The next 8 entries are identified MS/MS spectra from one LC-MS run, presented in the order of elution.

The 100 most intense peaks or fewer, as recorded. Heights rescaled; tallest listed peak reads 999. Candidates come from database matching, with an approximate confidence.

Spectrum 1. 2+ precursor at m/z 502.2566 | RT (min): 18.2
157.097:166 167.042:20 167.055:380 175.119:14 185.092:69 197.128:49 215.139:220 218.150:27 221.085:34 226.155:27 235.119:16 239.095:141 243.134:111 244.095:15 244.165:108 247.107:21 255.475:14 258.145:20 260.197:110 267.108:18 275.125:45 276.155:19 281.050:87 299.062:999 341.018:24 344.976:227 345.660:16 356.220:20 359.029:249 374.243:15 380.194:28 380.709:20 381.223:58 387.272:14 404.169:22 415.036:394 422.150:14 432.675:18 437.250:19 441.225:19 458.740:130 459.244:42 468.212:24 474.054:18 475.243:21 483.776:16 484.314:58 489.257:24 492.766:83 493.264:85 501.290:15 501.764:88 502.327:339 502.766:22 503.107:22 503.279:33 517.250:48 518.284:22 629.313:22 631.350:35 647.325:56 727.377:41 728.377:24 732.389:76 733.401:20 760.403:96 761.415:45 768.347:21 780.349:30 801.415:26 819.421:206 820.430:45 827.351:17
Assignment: SPSTQENLK (confident)
What each peak is:
a2: 157.097
b2: 185.092
y2: 260.197
y3: 374.243
y8++: 458.740
y8++ isotope: 459.244
y6: 732.389
y7-H2O: 801.415
y7: 819.421
y7 isotope: 820.430
Probable co-eluting peptide: EILEHHPK, charge 2, m/z 501.77; its peaks: b2 243.134, y2 244.165, b3 356.220, y3 381.223, y4 518.284, y5 647.325

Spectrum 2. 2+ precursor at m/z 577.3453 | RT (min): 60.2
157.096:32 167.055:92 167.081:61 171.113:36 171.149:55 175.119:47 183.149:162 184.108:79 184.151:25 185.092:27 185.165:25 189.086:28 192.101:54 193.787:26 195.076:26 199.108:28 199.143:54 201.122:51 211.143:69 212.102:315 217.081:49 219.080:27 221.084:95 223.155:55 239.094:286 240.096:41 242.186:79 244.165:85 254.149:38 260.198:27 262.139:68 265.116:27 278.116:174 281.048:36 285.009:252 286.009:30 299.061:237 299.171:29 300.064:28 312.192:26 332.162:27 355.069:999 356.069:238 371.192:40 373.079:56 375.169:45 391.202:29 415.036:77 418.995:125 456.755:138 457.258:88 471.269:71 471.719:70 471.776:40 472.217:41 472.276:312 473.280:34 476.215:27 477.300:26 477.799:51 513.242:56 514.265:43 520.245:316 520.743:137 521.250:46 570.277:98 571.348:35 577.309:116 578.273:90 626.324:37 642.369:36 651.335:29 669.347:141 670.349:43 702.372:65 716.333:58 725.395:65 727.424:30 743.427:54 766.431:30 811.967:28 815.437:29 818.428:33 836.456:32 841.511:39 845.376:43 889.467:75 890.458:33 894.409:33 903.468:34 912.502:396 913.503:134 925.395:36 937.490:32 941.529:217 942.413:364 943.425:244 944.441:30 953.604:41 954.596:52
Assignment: LKPLTEEVPK (fairly confident)
What each peak is:
b2: 242.186
y2: 244.165
y8++: 456.755
y8++ isotope: 457.258
y4: 472.276
y4 isotope: 473.280
y6: 702.372
y8: 912.502
y8 isotope: 913.503

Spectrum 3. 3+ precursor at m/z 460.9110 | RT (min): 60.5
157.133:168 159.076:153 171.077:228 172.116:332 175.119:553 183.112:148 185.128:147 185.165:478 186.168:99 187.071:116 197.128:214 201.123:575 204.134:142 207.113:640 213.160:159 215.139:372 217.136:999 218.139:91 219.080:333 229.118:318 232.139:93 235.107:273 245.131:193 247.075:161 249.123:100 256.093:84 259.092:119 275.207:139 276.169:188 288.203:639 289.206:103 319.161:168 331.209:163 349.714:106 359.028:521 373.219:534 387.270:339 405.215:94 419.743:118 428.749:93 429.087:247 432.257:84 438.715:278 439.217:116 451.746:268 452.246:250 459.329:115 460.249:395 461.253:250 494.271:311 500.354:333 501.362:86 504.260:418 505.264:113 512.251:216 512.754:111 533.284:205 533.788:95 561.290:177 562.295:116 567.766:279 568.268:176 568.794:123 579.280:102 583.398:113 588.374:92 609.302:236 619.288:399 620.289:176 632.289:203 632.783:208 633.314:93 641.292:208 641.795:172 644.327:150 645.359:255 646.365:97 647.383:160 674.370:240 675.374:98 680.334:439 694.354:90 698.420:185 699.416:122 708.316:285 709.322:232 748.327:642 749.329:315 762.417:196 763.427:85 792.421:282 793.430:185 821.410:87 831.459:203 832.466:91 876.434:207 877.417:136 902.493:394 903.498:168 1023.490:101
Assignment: MLAYANEEAIKK (confident)
What each peak is:
a2: 217.136
a2 isotope: 218.139
b2: 245.131
y2: 275.207
y8++: 451.746
y8++ isotope: 452.246
y9++: 533.284
y9++ isotope: 533.788
y10++: 568.794
y5: 588.374
b11-NH3++: 609.302
y7: 831.459
y7 isotope: 832.466
y8: 902.493
y8 isotope: 903.498
Probable co-eluting peptide: VEEFKEDMPTR, charge 3, m/z 460.89; its peaks: y1 175.119, b2 229.118, y2 276.169, y3 373.219, y4 504.260, y5 619.288, y6 748.327, y8 1023.490

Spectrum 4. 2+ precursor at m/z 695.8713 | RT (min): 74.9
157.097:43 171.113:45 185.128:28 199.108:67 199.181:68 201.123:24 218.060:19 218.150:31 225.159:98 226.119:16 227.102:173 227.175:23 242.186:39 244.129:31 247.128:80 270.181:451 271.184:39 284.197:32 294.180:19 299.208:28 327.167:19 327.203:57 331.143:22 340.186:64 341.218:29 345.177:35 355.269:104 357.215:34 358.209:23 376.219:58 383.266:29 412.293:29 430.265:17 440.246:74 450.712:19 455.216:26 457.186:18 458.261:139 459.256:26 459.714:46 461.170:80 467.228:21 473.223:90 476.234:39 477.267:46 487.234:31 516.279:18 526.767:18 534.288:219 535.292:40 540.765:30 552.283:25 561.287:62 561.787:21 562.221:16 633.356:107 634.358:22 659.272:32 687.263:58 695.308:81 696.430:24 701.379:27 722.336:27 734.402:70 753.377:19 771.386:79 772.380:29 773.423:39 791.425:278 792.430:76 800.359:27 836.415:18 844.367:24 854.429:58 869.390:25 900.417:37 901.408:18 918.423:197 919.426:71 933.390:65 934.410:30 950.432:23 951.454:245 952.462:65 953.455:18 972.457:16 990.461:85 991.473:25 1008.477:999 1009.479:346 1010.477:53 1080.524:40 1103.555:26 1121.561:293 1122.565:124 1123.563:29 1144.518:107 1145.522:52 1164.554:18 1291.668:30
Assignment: VGIIGC(cam)GTVGTGTAK (confident)
What each peak is:
b2: 157.097
int GI: 171.113
int II-CO: 199.181
y2-NH3: 201.123
int GC(cam): 218.060
y2: 218.150
int II: 227.175
a3: 242.186
b3: 270.181
b3 isotope: 271.184
int GII: 284.197
int IGC(cam): 331.143
int GIIG: 341.218
a4: 355.269
y4-H2O: 358.209
y4: 376.219
b4: 383.266
y5-H2O: 459.256
y10-H2O++: 467.228
y10++: 476.234
y5: 477.267
y6-H2O: 516.279
y6: 534.288
y6 isotope: 535.292
y12-H2O++: 552.283
y12++: 561.287
y12++ isotope: 561.787
y7: 633.356
y7 isotope: 634.358
y8: 734.402
y9: 791.425
y9 isotope: 792.430
y10: 951.454
y10 isotope: 952.462
y11-H2O: 990.461
y11-H2O isotope: 991.473
y11: 1008.477
y11 isotope: 1009.479
y11 2nd isotope: 1010.477
y12-H2O: 1103.555
y12: 1121.561
y12 isotope: 1122.565
y12 2nd isotope: 1123.563
y14: 1291.668
Probable co-eluting peptide: KDITPTDM(ox)PELD, charge 2, m/z 695.82; its peaks: b2 244.129, y2 247.128, b3 357.215, b4 458.261, y4 473.223, b7 771.386, b8 918.423, y8 933.390, b10 1144.518

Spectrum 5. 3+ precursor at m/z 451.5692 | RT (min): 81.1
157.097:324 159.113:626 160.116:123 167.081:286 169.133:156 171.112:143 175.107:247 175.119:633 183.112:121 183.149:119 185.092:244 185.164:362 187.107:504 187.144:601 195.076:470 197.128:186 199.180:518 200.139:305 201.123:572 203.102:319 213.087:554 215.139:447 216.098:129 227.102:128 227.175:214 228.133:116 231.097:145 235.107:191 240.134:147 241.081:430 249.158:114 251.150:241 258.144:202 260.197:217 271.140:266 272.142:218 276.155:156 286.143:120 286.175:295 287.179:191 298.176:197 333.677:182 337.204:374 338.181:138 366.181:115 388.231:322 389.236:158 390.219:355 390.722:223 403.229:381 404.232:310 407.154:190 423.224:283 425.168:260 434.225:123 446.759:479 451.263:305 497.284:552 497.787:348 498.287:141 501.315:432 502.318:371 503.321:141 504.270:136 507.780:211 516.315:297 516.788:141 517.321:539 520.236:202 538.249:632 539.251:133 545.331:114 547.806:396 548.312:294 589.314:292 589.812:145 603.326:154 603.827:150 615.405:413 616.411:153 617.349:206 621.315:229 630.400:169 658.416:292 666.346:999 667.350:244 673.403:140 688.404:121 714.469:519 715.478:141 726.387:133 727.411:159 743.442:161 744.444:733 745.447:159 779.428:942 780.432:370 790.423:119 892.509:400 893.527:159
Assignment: EETTIIKDFEK (confident)
What each peak is:
a2: 231.097
b2-H2O: 241.081
y2-H2O: 258.144
y2: 276.155
y5++: 333.677
y6++: 390.219
y6++ isotope: 390.722
y3: 423.224
y7++: 446.759
y8++: 497.284
y8++ isotope: 497.787
y8++ 2nd isotope: 498.287
y4-H2O: 520.236
y4: 538.249
y4 isotope: 539.251
y9++: 547.806
y9++ isotope: 548.312
y10-H2O++: 603.326
y10-H2O++ isotope: 603.827
y5: 666.346
y5 isotope: 667.350
y6: 779.428
y6 isotope: 780.432
y7: 892.509

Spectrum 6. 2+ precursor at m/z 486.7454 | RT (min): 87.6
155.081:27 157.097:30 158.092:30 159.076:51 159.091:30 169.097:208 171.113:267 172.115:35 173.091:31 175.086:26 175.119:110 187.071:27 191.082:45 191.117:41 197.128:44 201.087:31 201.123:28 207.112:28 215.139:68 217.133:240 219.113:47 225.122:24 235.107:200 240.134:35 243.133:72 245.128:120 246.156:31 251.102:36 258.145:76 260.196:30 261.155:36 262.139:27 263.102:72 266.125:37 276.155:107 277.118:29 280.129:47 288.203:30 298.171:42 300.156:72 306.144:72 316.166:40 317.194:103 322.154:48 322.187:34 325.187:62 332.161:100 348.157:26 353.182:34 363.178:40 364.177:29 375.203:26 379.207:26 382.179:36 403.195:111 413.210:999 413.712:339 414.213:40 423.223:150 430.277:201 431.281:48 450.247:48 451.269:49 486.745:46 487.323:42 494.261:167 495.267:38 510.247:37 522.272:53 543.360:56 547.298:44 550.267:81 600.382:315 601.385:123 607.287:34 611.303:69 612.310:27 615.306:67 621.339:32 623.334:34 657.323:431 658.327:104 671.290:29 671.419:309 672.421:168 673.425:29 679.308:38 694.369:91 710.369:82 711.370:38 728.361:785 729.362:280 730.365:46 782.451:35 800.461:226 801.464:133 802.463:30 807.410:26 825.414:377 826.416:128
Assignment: FPAYAFEK (confident)
What each peak is:
int PA: 169.097
int AF-CO: 191.117
int AY-CO: 207.112
a2: 217.133
int AF: 219.113
int AY: 235.107
b2: 245.128
y2-H2O: 258.145
y2: 276.155
int FE: 277.118
int AYA: 306.144
b3: 316.166
int PAY: 332.161
int AFE: 348.157
int YAF: 382.179
int PAYA: 403.195
y7++: 413.210
y7++ isotope: 413.712
y7++ 2nd isotope: 414.213
y3: 423.223
p++: 486.745
y4: 494.261
y4 isotope: 495.267
a5: 522.272
b5: 550.267
y5: 657.323
y5 isotope: 658.327
int PAYAFE: 679.308
y6: 728.361
y6 isotope: 729.362
y6 2nd isotope: 730.365
y7-H2O: 807.410
y7: 825.414
y7 isotope: 826.416

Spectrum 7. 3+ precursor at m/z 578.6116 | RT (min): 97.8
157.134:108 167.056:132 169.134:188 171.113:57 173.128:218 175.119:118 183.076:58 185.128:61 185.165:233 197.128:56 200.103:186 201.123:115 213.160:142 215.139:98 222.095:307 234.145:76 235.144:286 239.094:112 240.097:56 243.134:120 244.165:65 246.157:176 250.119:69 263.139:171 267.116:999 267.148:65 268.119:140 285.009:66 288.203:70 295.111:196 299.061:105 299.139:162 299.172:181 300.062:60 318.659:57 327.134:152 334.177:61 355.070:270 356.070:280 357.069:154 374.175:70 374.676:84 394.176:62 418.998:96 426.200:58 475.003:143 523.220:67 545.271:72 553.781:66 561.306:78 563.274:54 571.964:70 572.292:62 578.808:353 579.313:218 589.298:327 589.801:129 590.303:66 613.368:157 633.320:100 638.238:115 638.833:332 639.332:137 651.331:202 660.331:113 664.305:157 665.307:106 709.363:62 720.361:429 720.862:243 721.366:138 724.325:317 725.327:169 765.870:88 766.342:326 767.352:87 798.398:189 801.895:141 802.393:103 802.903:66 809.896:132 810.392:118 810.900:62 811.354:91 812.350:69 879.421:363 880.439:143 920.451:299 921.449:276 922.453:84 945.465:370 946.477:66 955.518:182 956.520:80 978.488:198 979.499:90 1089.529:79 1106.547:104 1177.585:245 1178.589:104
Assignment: MYYVAQVIKDEC(cam)SK (confident)
What each peak is:
y2: 234.145
a2: 267.116
a2 isotope: 268.119
b2: 295.111
int VAQ: 299.172
int YVA: 334.177
y3: 394.176
int YYV: 426.200
y4: 523.220
y9-NH3++: 545.271
y9++: 553.781
y10++: 589.298
y10++ isotope: 589.801
y10++ 2nd isotope: 590.303
y5: 638.238
y11++: 638.833
y11++ isotope: 639.332
y12++: 720.361
y12++ isotope: 720.862
y12++ 2nd isotope: 721.366
y6: 766.342
y6 isotope: 767.352
y13++: 801.895
y13++ isotope: 802.393
y7: 879.421
y8: 978.488
y8 isotope: 979.499
y9-NH3: 1089.529
y9: 1106.547
y10: 1177.585
y10 isotope: 1178.589

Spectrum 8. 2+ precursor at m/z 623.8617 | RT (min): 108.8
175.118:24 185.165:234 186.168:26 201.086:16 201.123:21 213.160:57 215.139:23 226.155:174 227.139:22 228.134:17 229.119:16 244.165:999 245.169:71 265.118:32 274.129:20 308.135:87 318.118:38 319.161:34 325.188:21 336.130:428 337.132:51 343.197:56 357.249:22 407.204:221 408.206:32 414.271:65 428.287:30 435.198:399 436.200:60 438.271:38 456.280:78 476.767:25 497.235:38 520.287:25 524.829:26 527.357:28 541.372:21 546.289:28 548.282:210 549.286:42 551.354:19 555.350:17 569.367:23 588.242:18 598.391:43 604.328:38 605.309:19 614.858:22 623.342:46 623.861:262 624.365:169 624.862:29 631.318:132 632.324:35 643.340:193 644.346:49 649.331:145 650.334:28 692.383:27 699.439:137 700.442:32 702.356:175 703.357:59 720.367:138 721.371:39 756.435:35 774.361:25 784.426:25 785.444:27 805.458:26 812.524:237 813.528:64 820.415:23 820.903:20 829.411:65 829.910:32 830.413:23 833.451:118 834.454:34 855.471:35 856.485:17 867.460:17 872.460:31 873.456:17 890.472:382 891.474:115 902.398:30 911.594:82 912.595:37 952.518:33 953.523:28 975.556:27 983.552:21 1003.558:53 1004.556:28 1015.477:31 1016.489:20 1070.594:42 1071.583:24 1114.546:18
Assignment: (pyro)-QSHVLTAIGIPK (confident)
What each peak is:
int VL-CO: 185.165
int VL-CO isotope: 186.168
int VL: 213.160
int LT: 215.139
y2-H2O: 226.155
y2-NH3: 227.139
y2: 244.165
y2 isotope: 245.169
a3: 308.135
b3-H2O: 318.118
b3: 336.130
b3 isotope: 337.132
int TAIG: 343.197
y3: 357.249
a4: 407.204
a4 isotope: 408.206
y4: 414.271
b4: 435.198
b4 isotope: 436.200
a5: 520.287
y10++: 524.829
y5: 527.357
b5: 548.282
b5 isotope: 549.286
y6: 598.391
p-H2O++: 614.858
p++: 623.861
p++ isotope: 624.365
p++ 2nd isotope: 624.862
b6-H2O: 631.318
b6-H2O isotope: 632.324
b6: 649.331
b6 isotope: 650.334
y7: 699.439
y7 isotope: 700.442
b7-H2O: 702.356
b7-H2O isotope: 703.357
b7: 720.367
b7 isotope: 721.371
a8: 805.458
y8: 812.524
y8 isotope: 813.528
b8: 833.451
b8 isotope: 834.454
b9-H2O: 872.460
b9-H2O isotope: 873.456
b9: 890.472
b9 isotope: 891.474
y9: 911.594
y9 isotope: 912.595
a10: 975.556
b10: 1003.558
b10 isotope: 1004.556

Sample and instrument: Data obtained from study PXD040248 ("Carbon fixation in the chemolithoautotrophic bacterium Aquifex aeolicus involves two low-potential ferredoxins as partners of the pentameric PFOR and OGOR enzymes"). The sample comes from Aquifex aeolicus. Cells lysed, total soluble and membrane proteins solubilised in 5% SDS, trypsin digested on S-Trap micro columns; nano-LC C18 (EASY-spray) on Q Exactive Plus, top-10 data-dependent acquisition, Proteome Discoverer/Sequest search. The protease here was trypsin. Tandem mass spectra were obtained by HCD.